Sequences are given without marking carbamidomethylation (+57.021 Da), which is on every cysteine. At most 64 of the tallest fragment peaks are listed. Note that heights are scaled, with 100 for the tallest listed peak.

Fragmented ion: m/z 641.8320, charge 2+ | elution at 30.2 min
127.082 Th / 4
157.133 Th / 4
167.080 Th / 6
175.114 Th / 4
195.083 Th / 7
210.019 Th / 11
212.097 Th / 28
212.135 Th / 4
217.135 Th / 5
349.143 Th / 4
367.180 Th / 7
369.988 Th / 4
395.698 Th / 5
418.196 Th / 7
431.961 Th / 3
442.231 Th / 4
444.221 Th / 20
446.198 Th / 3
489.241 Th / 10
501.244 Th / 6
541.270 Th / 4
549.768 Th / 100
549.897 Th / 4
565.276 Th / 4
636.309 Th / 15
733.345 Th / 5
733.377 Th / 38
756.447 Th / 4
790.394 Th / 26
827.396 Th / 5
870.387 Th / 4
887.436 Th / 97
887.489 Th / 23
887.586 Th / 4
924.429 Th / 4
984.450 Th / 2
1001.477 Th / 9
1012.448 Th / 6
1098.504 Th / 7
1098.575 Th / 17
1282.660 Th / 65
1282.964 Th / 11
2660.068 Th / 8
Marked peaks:
| m/z | ion |
|---|---|
| 489.241 | y4 |
| 636.309 | y5 +F |
| 367.180 | y6 2+ +P |
| 790.394 | y7 +G |
| 395.698 | y7 2+ |
| 887.436 | y8 +P |
| 444.221 | y8 2+ |
| 1001.477 | y9 +N |
| 501.244 | y9 2+ |
| 549.768 | y10 2+ +P |
| 984.450 | y9-NH3 |
| 157.133 | a2 |
| 1282.660 | p |
Peptide candidates:
- AIPNPGPFANER, 99%
Modified residues: none
Elemental formula: C57H87N17O17
Error: +2.2 ppm
Share of listed intensity explained: 61%
Bond coverage: 7 of 11
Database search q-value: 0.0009
From protein: Polymeric immunoglobulin receptor (Pigr, O70570)
Position in protein: 603-614
Taxon: Mus musculus
Stretches of unproven order: A1-I2, A9-R12

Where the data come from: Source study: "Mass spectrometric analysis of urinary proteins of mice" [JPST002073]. Taxon: Mus musculus. Digestion of the proteins employed trypsin. Spectrometer: TripleTOF 5600.